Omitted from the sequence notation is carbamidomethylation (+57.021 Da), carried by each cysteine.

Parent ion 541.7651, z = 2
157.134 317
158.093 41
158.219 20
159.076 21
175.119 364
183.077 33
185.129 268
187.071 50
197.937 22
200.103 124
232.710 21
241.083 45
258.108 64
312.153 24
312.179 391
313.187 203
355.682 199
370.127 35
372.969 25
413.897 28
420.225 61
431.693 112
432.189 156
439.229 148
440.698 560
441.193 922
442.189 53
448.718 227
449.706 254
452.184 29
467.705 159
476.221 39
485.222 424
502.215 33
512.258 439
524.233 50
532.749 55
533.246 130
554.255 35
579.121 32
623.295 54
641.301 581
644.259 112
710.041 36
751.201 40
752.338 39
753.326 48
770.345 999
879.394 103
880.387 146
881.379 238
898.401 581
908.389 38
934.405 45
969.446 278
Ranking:
* LAQEEAQ(+0.98)HR (prob. 99%)
Mods: deamidation on Q7; Molecular formula: C44H71N15O17; Calculated mass: 1081.5152 Da; Explained intensity: 77%; Bonds covered: 7 of 8; From protein: Alanine--tRNA ligase, mitochondrial (AARS2, Q5JTZ9); Residues: 472-480; Protein's organism: Homo sapiens; Measured neutral mass: 1081.516 Da; Order not fixed by the main ion series: A6-Q7
Peak annotations:
ion	m/z
y1+	175.119
y2+	312.179
y4+	512.258
y5+	641.301
y6+	770.345
y7+	898.401
y7++	449.706
y8+	969.446
y8++	485.222
b2+	185.129
b3+	313.187
y1-NH3+	158.093
y5-H2O+	623.295
y5-H2O++	312.153
y6-H2O+	752.338
y7-H2O+	880.387
y7-NH3+	881.379
y7-H2O++	440.698
y7-NH3++	441.193
y8-H2O++	476.221
a2+	157.134
int. AQ	200.103
int. QE	258.108

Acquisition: In terms of species, the sample is from Homo sapiens. A COFRADIC protocol is applied to enrich ubiquitinated peptides from a native human Jurkat cell lysate and map endogenous ubiquitination sites without tagged ubiquitin or remnant antibodies. A single lysate was processed and its COFRADIC fractions were analysed separately by LC-MS/MS. Digestion protease: trypsin. Note that fragmentation was by HCD.